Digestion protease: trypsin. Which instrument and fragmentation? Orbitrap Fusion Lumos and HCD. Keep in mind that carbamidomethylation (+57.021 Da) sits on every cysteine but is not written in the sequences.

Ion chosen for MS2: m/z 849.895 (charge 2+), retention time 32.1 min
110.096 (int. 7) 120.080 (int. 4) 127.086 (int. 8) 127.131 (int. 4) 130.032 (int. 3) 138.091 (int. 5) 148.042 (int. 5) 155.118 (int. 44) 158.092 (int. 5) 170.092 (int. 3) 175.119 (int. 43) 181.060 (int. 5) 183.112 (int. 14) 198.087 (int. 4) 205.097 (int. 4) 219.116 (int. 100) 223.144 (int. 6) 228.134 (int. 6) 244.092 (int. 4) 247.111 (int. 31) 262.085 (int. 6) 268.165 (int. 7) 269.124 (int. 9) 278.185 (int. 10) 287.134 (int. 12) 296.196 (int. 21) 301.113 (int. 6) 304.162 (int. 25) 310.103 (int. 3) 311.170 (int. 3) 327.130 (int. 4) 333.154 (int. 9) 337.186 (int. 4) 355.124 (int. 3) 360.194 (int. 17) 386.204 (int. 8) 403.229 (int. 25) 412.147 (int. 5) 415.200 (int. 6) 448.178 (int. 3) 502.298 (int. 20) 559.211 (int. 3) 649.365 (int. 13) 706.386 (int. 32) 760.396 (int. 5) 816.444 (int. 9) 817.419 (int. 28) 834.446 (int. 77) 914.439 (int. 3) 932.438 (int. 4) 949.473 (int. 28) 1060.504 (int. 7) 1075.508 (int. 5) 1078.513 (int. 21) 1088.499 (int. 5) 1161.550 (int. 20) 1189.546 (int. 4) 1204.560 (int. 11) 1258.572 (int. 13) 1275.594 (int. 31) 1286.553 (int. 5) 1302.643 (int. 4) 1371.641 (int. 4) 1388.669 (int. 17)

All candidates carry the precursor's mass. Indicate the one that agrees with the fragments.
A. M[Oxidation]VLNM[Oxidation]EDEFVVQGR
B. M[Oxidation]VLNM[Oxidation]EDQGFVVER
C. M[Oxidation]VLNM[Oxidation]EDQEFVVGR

B.

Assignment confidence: 99%
Annotation:
175.119,y1
304.162,y2
403.229,y3
502.298,y4
649.365,y5
706.386,y6
834.446,y7
949.473,y8
1078.513,y9
247.111,b2
360.194,b3
158.092,y1-NH3
287.134,y2-NH3
386.204,y3-NH3
817.419,y7-NH3
932.438,y8-NH3
1060.504,y9-H2O
1161.550,y10-CH4SO
1275.594,y11-CH4SO
1388.669,y12-CH4SO
183.112,b2-CH4SO
296.196,b3-CH4SO
219.116,a2
205.097,int(GF)
228.134,int(LN)
244.092,int(DQ)
262.085,int(NM[Oxidation])
301.113,int(DQG)
333.154,int(QGF)
448.178,int(DQGF)
120.080,F immonium